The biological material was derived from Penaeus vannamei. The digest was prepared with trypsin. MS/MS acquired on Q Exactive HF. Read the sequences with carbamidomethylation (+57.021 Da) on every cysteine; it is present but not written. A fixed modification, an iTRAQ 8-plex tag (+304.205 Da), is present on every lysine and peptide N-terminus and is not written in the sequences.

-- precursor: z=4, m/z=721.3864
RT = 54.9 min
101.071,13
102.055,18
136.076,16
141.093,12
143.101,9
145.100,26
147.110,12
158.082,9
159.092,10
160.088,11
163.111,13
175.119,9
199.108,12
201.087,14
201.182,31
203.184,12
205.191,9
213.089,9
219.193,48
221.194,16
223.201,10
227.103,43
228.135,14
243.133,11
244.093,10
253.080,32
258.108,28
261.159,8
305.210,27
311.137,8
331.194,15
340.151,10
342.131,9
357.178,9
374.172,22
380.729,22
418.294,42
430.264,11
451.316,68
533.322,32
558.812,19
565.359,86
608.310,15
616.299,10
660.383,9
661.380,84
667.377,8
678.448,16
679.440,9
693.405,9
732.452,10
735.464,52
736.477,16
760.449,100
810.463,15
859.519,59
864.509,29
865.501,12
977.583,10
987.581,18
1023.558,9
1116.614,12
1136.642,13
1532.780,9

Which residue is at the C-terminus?
Lysine, symbol K.

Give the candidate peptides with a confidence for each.
LDQVVQEAETDPEFLEGINK
Conf.: secure

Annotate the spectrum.
101.07 (imm(Q)), 102.06 (imm(E)), 199.11 (internal-PE-CO), 201.09 (internal-EA), 227.10 (internal-PE), 228.14 (internal-QV), 243.13 (internal-LE), 244.09 (internal-DQ), 258.11 (internal-QE), 261.16 (internal-FL), 305.21 (tag ion), 342.13 (internal-DPE), 357.18 (internal-VQE), 374.17 (internal-PEF), 418.29 (b1), 451.32 (y1), 533.32 (b2), 565.36 (y2), 616.30 (internal-PEFLE), 661.38 (b3), 667.38 (y9-NH3^2+), 678.45 (y3), 732.45 (a4), 735.46 (y4), 760.45 (b4), 859.52 (b5), 864.51 (y5), 977.58 (y6), 987.58 (b6), 1116.61 (b7), 1532.78 (b11)